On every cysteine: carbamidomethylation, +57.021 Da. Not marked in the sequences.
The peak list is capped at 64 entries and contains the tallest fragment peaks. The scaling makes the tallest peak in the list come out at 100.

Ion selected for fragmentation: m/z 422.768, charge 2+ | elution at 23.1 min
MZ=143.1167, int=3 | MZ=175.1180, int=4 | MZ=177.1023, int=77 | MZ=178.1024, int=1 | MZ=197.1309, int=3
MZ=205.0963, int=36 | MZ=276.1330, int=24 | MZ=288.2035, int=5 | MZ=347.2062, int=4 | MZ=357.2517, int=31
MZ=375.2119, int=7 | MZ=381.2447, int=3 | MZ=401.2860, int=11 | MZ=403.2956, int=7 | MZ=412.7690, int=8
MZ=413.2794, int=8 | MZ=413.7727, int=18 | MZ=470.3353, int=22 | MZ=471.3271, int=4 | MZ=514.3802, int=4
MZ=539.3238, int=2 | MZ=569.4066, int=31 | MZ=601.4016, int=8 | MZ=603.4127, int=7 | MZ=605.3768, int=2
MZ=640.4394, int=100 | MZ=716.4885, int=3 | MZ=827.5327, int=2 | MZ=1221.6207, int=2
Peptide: GFAVIPLK
Match confidence: 98%
Modifications: none
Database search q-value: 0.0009
Measured neutral mass: 843.521 Da
Order not shown by the fragments: G1-F2, P6-K8
Fragment ions: a2+ at 177.1023; b2+ at 205.0963; b3+ at 276.1330; y3+ at 357.2517; y4+ at 470.3353; y5+ at 569.4066; y6+ at 640.4394

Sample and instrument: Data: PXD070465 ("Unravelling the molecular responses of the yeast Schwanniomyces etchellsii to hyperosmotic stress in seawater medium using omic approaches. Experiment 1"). Protease for the digest: trypsin. Acquisition instrument: TripleTOF 6600+.